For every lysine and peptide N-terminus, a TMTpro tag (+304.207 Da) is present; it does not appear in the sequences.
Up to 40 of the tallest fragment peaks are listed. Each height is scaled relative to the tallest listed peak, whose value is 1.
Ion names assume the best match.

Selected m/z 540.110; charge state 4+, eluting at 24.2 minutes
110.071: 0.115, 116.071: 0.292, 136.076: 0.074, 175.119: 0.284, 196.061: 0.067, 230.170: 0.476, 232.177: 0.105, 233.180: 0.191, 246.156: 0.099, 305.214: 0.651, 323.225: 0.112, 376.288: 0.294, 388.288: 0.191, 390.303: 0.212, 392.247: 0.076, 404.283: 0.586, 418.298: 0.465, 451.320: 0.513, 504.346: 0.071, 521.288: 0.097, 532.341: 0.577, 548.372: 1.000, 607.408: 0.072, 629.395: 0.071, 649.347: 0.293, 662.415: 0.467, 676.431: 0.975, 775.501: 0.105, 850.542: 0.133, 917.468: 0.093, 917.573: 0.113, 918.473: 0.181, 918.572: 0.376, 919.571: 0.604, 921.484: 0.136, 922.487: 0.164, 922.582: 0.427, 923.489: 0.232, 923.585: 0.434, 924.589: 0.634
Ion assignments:
451.320  y1
607.408  y3
917.573  y7
305.214  tag ion
Candidate peptides:
1. AKKPAAAGVK [strong]
Modifications: only the fixed ones
Chemical formula: C74[13C]28H177N17[15N]8O23
Theoretical neutral mass: 2156.4151 Da
From protein: Histone H1.5 (H1-5, P16401)
Residues: 159-168

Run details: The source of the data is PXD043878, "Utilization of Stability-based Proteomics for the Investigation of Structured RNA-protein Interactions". Material from Homo sapiens was analysed. For digestion, trypsin was used. Instrument: Orbitrap Exploris 480, HCD.